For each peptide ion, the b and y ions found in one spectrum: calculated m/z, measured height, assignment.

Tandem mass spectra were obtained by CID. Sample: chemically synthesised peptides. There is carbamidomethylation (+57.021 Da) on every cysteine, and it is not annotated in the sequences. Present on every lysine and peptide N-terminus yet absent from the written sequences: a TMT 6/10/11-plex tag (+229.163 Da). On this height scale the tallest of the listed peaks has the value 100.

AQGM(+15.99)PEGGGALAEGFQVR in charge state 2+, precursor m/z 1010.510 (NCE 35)
486.287: 25% <b3>
606.336: 75% <y5>
633.323: 25% <b4>
730.376: 25% <b5>
859.418: 25% <b6>
1161.601: 75% <y12>
1387.696: 100% <y14>
1414.683: 25% <b13>

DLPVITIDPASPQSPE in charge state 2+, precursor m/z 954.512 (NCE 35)
332.145: 6% <y3>
345.197: 2% <b1>
458.281: 6% <b2>
555.334: 2% <b3>
557.257: 63% <y5>
644.289: 39% <y6>
654.402: 36% <b4>
715.326: 2% <y7>
767.486: 65% <b5>
812.378: 78% <y8>
868.534: 12% <b6>
927.405: 99% <y9>
981.618: 96% <b7>
1040.490: 8% <y10>
1096.645: 100% <b8>
1141.537: 52% <y11>
1193.698: 1% <b9>
1254.621: 31% <y12>
1264.735: 51% <b10>
1351.767: 89% <b11>
1353.690: 3% <y13>
1450.742: 5% <y14>
1563.826: 1% <y15>
1576.878: 7% <b13>
1663.910: 25% <b14>

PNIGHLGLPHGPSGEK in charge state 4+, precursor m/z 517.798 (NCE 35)
373.716: 26% <y5 2+>
374.719: 70% <b5 2+>
376.276: 39% <y1>
402.227: 26% <y6 2+>
403.226: 13% <y10 3+>
422.582: 9% <b10 3+>
431.261: 26% <b6 2+>
441.266: 30% <b2>
459.772: 30% <b7 2+>
470.756: 100% <y7 2+>
473.940: 13% <b12 3+>
486.607: 26% <y12 3+>
505.318: 43% <y2>
554.350: 9% <b3>
562.340: 22% <y3>
564.840: 13% <b9 2+>
575.825: 13% <y9 2+>
581.323: 4% <y15 3+>
604.335: 83% <y10 2+>
611.371: 43% <b4>
633.369: 61% <b10 2+>
649.372: 22% <y4>
660.877: 83% <y11 2+>
661.880: 35% <b11 2+>
729.407: 9% <y12 2+>
746.425: 17% <y5>
748.430: 9% <b5>
803.446: 17% <y6>
1031.620: 13% <b8>

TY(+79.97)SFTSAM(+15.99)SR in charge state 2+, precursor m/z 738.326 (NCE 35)
262.151: 41% <y2>
284.131: 3% <y5 2+>
331.218: 32% <b1>
334.655: 1% <y6 2+>
408.189: 1% <y7 2+>
409.186: 44% <y3>
451.705: 5% <y8 2+>
480.223: 70% <y4>
567.255: 88% <y5>
573.220: 15% <y9 2+>
574.248: 21% <b2>
661.280: 95% <b3>
668.303: 81% <y6>
808.348: 100% <b4>
815.372: 42% <y7>
902.404: 33% <y8>
909.396: 47% <b5>
996.428: 12% <b6>
1067.465: 41% <b7>
1145.433: 27% <y9>
1214.500: 95% <b8>
1301.532: 40% <b9>

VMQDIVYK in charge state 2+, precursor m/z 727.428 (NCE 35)
329.239: 25% <b1>
376.276: 26% <y1>
460.279: 15% <b2>
539.339: 52% <y2>
588.338: 16% <b3>
638.407: 37% <y3>
703.365: 100% <b4>
751.492: 51% <y4>
816.449: 31% <b5>
866.518: 16% <y5>
915.517: 34% <b6>
994.577: 21% <y6>
1078.580: 15% <b7>
1125.618: 49% <y7>

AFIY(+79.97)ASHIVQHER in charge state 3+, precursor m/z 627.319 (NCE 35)
285.143: 1% <y4 2+>
301.207: 5% <b1>
304.162: 6% <y2>
334.677: 2% <y5 2+>
391.219: 3% <y6 2+>
441.220: 18% <y3>
448.276: 4% <b2>
459.749: 25% <y7 2+>
503.265: 10% <y8 2+>
538.783: 6% <y9 2+>
550.262: 92% <b7 2+>
561.360: 13% <b3>
569.279: 45% <y4>
606.804: 60% <b8 2+>
656.339: 20% <b9 2+>
660.298: 2% <y10 2+>
668.347: 100% <y5>
716.840: 3% <y11 2+>
720.368: 18% <b10 2+>
781.432: 58% <y6>
788.897: 10% <b11 2+>
790.375: 5% <y12 2+>
804.389: 15% <b4>
853.419: 45% <b12 2+>
875.427: 22% <b5>
918.490: 4% <y7>
962.459: 18% <b6>
1005.522: 4% <y8>
1076.560: 2% <y9>
1099.517: 8% <b7>

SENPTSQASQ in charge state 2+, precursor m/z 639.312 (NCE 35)
234.108: 29% <y2>
305.146: 24% <y3>
433.204: 24% <y4>
446.245: 9% <b2>
520.236: 22% <y5>
560.288: 45% <b3>
621.284: 32% <y6>
657.341: 2% <b4>
718.337: 33% <y7>
758.388: 29% <b5>
832.380: 6% <y8>
845.420: 45% <b6>
961.422: 2% <y9>
973.479: 63% <b7>
1044.516: 100% <b8>
1131.548: 76% <b9>